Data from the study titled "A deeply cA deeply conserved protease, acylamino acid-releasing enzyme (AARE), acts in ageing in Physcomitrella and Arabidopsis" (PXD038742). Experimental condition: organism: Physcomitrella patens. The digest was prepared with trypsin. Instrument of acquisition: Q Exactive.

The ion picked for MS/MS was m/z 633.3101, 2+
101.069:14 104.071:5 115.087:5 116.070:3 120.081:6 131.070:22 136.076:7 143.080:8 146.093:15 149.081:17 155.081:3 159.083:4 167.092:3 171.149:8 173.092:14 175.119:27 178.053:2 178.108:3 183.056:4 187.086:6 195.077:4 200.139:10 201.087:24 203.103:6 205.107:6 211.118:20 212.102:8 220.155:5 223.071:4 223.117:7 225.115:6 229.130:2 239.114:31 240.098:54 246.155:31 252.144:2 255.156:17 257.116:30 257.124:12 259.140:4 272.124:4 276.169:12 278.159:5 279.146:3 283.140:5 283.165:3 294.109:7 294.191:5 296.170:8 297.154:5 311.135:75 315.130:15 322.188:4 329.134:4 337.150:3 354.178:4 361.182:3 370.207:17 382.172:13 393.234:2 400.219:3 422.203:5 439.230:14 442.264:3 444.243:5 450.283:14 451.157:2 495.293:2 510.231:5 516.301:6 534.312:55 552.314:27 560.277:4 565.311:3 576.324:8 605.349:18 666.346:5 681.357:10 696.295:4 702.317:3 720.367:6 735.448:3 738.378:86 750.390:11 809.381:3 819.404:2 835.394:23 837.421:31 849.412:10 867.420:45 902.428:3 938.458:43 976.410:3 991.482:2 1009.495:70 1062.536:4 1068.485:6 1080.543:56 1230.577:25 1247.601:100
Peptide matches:
#1 QQAAEGELYTR: 99%
Calculated mass: 1264.6048 Da; Bonds covered: 9 of 10; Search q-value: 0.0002; Protein: Flotillin-like (LOC112279434, A0A2K1KVH5); Order not fixed by the main ion series: none
Peak identities:
mz,ion
738.378,y6
311.135,b3-NH3
1009.495,y9
240.098,b2-NH3
867.420,y7
938.458,y8
239.114,b2-H2O
175.119,y1
552.314,y4
201.087,int AE
439.230,y3
101.069,a1
173.092,int AE-CO
382.172,b4-NH3
257.124,b2
276.169,y2
849.412,y7-H2O
681.357,y5
143.080,int AA
136.076,immonium Y
720.367,y6-H2O
115.087,int AA-CO
422.203,y3-NH3
510.231,b5-H2O
272.124,int AAE
259.140,y2-NH3
696.295,b7-H2O
560.277,y10-H2O++
809.381,b8-H2O
361.182,y6-NH3++
229.130,a2
991.482,y9-H2O